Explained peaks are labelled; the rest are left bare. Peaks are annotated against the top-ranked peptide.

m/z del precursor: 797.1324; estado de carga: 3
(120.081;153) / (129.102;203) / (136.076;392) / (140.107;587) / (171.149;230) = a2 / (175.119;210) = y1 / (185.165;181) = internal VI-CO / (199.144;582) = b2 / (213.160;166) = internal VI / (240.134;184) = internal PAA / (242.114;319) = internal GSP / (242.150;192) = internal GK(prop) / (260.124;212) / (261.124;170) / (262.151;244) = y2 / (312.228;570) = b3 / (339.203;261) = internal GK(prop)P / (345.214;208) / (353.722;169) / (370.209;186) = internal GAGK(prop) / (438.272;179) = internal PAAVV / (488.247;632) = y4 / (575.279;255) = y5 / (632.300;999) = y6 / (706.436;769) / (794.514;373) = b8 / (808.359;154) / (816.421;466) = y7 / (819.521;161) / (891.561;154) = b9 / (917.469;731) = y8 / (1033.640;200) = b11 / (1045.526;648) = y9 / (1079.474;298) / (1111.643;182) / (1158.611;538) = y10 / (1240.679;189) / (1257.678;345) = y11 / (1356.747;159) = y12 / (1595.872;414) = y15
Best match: VVIIGAGK(prop)PAAVVLQTK(prop)GSPESR 0.90
Modified residues: propionylation on K8 and propionylation on K17
Formula: C107H185N29O32
Precursor error: +0.6 ppm
Intensity explained: 71%
Precursor neutral mass: 2388.375 Da
Order not fixed by the main ion series: I4-K8, P20-E21

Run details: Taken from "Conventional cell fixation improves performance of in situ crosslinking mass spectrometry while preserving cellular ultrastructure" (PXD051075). The study's record names Escherichia coli and Homo sapiens. Recorded for this sample: strain: A549; material: cells; treatment: no fixation; dose: 1 mM labeling reagent; time: 30 min labeling; medium: Ham's F-12K with 10% FBS. Protease: trypsin. Spectra from Orbitrap Eclipse, fragmentation method HCD.